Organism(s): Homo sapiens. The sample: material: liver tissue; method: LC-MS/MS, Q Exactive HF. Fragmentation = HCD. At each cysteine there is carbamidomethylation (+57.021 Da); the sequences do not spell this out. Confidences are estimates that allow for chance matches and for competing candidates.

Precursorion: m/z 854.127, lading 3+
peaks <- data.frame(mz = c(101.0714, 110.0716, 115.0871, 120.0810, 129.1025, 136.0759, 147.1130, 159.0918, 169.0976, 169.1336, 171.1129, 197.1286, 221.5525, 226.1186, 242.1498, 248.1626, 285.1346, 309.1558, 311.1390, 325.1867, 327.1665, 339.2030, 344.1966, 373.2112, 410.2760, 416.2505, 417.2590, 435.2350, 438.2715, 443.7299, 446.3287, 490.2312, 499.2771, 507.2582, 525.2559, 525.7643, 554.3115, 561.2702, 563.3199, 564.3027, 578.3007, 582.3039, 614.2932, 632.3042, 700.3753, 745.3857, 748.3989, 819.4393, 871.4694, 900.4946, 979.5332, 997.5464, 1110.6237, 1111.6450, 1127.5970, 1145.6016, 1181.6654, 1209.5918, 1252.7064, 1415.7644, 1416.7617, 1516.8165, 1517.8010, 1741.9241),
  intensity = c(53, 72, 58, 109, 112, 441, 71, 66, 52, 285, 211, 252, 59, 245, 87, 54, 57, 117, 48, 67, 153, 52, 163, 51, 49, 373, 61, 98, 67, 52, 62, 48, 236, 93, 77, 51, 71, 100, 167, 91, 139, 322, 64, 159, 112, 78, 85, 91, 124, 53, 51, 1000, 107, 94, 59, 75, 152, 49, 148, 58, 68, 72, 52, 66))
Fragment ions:
147.1130: y1
248.1626: y2
416.2505: y4
563.3199: y5
700.3753: y6
900.4946: y8
997.5464: y9
499.2771: y9^2
1110.6237: y10
1181.6654: y11
1252.7064: y12
1415.7644: y13
1516.8165: y14
1741.9241: y16
871.4694: y16^2
171.1129: b2
242.1498: b3
339.2030: b4
438.2715: b5
748.3989: b7
819.4393: b8
1145.6016: b11
129.1025: y1-H2O
979.5332: y9-H2O
1127.5970: b11-H2O
410.2760: a5
169.0976: internal-AP
169.1336: internal-PV-CO
197.1286: internal-PV
226.1186: internal-PQ
285.1346: internal-HF
309.1558: internal-PQT-H2O
311.1390: internal-FY
325.1867: internal-GAPV
327.1665: internal-PQT
344.1966: internal-PVF
435.2350: internal-PSLH
490.2312: internal-PQTY
507.2582: internal-PVFY
561.2702: internal-PQTYA
578.3007: internal-PVFYA
582.3039: internal-PSLHF
632.3042: internal-PQTYAA
101.0714: imm(Q)
110.0716: imm(H)
120.0810: imm(F)
136.0759: imm(Y)
1416.7617: y13 M+1
First choice: LGAPVFYAPQTYAAIPSLHFPATK
Confidence: very strong, 99%
PTMs: none
Elemental formula: C124H182N28O31
Monoisotopic mass: 2559.3526 Da
Measured neutral mass: 2559.359 Da
Residues whose order the peaks leave open: L1-G2, F6-Y7, P9-Q10, S17-L18, P21-A22